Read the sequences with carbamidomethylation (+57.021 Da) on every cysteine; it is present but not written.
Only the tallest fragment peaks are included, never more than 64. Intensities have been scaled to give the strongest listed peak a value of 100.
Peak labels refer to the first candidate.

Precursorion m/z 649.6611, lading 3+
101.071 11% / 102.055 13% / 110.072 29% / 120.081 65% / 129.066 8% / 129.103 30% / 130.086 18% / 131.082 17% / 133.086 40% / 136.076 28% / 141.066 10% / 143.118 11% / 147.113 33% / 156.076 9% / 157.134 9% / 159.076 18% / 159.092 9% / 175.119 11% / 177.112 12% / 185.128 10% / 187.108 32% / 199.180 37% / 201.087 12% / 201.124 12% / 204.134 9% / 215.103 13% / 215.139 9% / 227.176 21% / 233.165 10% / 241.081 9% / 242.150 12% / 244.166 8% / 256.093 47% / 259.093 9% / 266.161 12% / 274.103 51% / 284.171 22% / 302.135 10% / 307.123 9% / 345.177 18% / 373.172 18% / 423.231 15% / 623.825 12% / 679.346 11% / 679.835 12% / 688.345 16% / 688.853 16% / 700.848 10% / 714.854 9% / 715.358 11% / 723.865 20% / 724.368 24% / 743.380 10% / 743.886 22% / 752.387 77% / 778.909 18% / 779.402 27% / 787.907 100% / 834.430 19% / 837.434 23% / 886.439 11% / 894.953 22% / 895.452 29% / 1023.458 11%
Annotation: 147.113 -> y1 +K, 284.171 -> y2 +H, 834.430 -> y6, 752.387 -> y13²⁺, 787.907 -> y14²⁺ +A, 837.434 -> y15²⁺ +V, 894.953 -> y16²⁺ +D, 159.076 -> b2 +AS, 274.103 -> b3 +D, 373.172 -> b4 +V, 129.103 -> y1-H2O, 130.086 -> y1-NH3, 266.161 -> y2-H2O, 679.346 -> y11-H2O²⁺, 715.358 -> y12-NH3²⁺, 743.380 -> y13-H2O²⁺, 778.909 -> y14-H2O²⁺, 779.402 -> y14-NH3²⁺, 886.439 -> y16-NH3²⁺, 141.066 -> b2-H2O, 256.093 -> b3-H2O, 131.082 -> a2, 345.177 -> a4, 129.066 -> internal AG, 157.134 -> internal AL-CO, 185.128 -> internal AL, 187.108 -> internal DV-CO, 199.180 -> internal LL-CO, 201.087 -> internal AE, 215.103 -> internal DV, 227.176 -> internal LL, 302.135 -> internal SDV, 101.071 -> imm Q, 102.055 -> imm E, 110.072 -> imm H, 895.452 -> y16²⁺ isotope
Proposed peptide: ASDVAGAEALLDRHQEHK
Certainty: confident, 99%
Calculated monoisotopic mass: 1945.9606 Da | Error: +0.4 ppm | Cleavages seen: 7 of 17 | Taxon: Homo sapiens | Residues the ladder does not order: A1-S2, G6-D12, R13-E16

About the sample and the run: The sample material stems from Homo sapiens. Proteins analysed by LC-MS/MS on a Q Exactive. Sample conditions: method: Q Exactive, LC-MS/MS. Peptide fragmentation: HCD.